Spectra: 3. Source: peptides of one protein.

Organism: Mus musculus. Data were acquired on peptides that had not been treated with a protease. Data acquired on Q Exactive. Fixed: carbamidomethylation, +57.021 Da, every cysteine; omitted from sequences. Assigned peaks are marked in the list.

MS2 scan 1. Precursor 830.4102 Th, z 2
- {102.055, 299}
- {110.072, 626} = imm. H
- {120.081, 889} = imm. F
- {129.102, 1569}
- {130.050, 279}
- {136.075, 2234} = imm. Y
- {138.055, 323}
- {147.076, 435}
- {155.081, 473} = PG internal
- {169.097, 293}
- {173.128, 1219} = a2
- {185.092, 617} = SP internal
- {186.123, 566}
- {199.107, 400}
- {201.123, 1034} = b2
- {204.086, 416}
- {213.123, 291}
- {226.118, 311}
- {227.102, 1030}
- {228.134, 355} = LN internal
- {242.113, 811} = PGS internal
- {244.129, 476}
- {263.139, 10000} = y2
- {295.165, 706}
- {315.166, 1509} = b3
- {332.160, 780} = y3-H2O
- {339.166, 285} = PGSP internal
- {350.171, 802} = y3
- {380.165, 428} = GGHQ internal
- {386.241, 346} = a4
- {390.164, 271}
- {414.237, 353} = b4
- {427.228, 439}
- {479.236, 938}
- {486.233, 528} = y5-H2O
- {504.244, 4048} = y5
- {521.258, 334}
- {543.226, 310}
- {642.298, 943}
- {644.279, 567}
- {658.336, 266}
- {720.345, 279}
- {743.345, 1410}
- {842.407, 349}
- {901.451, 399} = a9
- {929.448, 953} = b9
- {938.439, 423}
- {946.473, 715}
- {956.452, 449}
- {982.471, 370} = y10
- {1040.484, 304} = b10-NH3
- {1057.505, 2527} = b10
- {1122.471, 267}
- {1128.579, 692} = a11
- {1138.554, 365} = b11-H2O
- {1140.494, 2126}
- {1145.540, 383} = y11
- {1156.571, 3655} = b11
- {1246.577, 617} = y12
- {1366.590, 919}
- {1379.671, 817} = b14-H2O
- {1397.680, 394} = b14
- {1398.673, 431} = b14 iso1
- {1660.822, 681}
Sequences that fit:
- SLNVTYGGHQVPGSPF - 99%

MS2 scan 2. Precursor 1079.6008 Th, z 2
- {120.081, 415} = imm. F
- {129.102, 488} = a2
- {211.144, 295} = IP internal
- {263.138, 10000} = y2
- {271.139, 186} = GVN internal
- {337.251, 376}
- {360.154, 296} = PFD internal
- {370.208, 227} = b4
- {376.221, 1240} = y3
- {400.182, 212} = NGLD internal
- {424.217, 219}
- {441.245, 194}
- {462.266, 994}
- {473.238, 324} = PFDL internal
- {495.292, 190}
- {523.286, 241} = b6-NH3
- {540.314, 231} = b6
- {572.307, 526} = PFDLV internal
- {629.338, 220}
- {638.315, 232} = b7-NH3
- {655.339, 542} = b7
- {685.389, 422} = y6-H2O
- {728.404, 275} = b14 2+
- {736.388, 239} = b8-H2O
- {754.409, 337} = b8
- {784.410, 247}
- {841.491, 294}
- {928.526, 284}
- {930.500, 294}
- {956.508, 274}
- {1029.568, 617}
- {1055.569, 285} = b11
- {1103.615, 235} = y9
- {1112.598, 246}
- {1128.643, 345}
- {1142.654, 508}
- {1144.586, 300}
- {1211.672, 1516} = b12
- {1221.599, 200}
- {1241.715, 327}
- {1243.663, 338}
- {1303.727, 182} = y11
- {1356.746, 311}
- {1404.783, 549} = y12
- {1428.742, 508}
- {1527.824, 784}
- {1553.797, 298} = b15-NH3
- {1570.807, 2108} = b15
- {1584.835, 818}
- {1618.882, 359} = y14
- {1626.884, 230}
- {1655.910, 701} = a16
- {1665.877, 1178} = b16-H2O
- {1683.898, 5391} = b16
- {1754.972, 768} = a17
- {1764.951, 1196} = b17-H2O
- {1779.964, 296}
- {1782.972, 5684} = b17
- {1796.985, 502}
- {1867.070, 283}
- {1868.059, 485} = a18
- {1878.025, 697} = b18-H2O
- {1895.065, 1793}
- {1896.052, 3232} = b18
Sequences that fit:
- VGVNGLDVTSLRPFDLVIPF - 99%

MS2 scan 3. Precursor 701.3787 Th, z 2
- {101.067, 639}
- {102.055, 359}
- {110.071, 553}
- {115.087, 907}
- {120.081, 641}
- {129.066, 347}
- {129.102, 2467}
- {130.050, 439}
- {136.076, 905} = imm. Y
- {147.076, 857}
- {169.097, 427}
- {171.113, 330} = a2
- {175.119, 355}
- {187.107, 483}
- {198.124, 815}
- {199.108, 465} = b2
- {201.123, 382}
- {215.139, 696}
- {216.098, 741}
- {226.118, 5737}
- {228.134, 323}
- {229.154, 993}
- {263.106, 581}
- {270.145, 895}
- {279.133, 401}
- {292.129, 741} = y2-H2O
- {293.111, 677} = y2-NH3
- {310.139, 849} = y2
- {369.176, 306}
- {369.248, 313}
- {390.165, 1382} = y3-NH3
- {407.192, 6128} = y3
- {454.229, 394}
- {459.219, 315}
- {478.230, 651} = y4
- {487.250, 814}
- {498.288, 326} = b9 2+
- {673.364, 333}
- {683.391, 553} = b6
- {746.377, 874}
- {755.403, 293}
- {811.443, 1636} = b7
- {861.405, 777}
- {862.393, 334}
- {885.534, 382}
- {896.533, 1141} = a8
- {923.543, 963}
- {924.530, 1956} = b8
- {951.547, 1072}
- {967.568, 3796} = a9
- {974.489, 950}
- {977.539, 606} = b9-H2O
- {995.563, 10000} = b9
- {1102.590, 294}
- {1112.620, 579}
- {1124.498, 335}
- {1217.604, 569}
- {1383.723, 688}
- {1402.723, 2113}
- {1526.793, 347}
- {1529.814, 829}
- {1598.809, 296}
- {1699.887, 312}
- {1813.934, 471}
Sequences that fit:
- TPLRSQQLAPQY - 99%

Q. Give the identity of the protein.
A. Filamin-A (Flna, Q8BTM8).